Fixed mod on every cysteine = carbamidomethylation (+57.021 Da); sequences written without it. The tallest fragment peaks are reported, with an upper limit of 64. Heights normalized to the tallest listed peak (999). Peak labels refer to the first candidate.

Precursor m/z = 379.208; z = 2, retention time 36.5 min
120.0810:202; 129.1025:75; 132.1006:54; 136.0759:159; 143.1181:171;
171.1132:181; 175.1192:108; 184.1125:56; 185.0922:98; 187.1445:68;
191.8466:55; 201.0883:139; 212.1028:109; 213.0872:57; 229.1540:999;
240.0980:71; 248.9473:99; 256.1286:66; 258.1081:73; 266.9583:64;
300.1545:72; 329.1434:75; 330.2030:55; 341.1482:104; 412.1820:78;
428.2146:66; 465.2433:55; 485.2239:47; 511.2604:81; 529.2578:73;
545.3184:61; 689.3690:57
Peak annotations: {"y(1)": 132.10, "y(2)": 229.15, "y(3)": 330.20, "b(2)": 171.11, "b(3)": 300.15, "b(4)": 428.21, "b(5)": 529.26, "b(5)-H2O": 511.26, "a(2)": 143.12, "internal AE": 201.09, "internal EQ-H2O": 240.10, "internal EQ": 258.11, "internal AEQ": 329.14}
Peptide matches: {"VAEQTPL": 0.95}
Bonds covered: 5 of 6; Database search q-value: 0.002; Precursor neutral mass: 756.401 Da; Specificity: one end was not made by the enzyme

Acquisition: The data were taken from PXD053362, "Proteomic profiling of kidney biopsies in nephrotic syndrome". The sample is from Homo sapiens. enzyme=trypsin. MS instrument: Orbitrap Exploris 480 | fragmentation: HCD.